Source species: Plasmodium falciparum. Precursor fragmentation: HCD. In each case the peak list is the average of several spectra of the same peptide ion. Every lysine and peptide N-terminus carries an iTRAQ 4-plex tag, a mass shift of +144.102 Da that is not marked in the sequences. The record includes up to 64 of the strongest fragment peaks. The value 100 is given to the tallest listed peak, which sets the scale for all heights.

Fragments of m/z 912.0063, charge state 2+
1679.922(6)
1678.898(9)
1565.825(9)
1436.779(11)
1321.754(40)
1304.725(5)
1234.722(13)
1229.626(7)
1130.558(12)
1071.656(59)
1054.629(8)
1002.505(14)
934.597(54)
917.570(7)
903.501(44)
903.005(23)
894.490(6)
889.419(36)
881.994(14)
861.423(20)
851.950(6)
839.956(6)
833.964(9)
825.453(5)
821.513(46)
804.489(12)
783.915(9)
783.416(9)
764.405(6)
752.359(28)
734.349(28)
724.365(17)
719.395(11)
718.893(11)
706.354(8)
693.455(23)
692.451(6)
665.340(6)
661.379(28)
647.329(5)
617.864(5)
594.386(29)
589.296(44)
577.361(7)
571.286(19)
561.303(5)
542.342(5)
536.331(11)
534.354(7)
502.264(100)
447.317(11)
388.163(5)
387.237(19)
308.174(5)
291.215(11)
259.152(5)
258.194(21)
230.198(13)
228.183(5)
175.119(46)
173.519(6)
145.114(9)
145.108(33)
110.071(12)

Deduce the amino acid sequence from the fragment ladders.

Precursor m/z 912.0063, charge 2+, neutral mass 1821.998 Da.

The y ladder begins at 19.018 (water plus a proton) and is read from the C-terminus:
y1 175.119: +156.101 = R
y2 447.317: +272.198 = K(+144.10)
y3 594.386: +147.069 = F
y4 693.455: +99.069 = V
y5 821.513: +128.058 = Q
y6 934.597: +113.084 = L/I
y7 1071.656: +137.059 = H
y8 1234.722: +163.066 = Y
y9 1321.754: +87.032 = S
y10 1436.779: +115.025 = D
y11 1565.825: +129.046 = E
Spacing between the final y ion and MH+: 257.18 = L/I with the terminal +144.10

Series: b; read from: N-terminus; start: a proton (1.007):
b1 258.194: +257.187 = L/I with the terminal +144.10
b2 387.237: +129.043 = E
b3 502.264: +115.027 = D
b4 589.296: +87.032 = S
b5 752.359: +163.063 = Y
b6 889.419: +137.060 = H
b7 1002.505: +113.086 = L/I
b8 1130.558: +128.053 = Q
b9 1229.626: +99.068 = V
MH+ - H2O - last b ion: 575.37 = an unresolved gap

Match = LEDSYHLQVFKR, mass (calc.) = 1821.998 Da. The mass differences alone cannot distinguish L from I.

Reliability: high, 99%
Ion assignments:
- 502.264: b3
- 1071.656: y7
- 934.597: y6
- 821.513: y5
- 175.119: y1
- 903.501: prec-NH3^2+
- 589.296: b4
- 1321.754: y9
- 889.419: b6
- 145.108: whole tag
- 594.386: y3
- 752.359: b5
- 661.379: y9^2+
- 734.349: b5-H2O
- 693.455: y4
- 903.005: prec-H2O^2+
- 258.194: b1
- 861.423: a6
- 571.286: b4-H2O
- 387.237: b2
- 724.365: a5
- 1002.505: b7
- 1234.722: y8
- 230.198: a1
- 1130.558: b8
- 110.071: Imm-H
- 804.489: y5-NH3
- 1436.779: y10
- 447.317: y2
- 719.395: y10^2+ 13C
- 718.893: y10^2+
- 536.331: y7^2+
- 1565.825: y11
- 783.915: y11^2+ 13C
- 783.416: y11^2+
- 1054.629: y7-NH3
- 917.570: y6-NH3
- 1229.626: b9
- 577.361: y3-NH3
- 388.163: int(SYH)
- 617.864: y8^2+
- 561.303: a4
- 1304.725: y9-NH3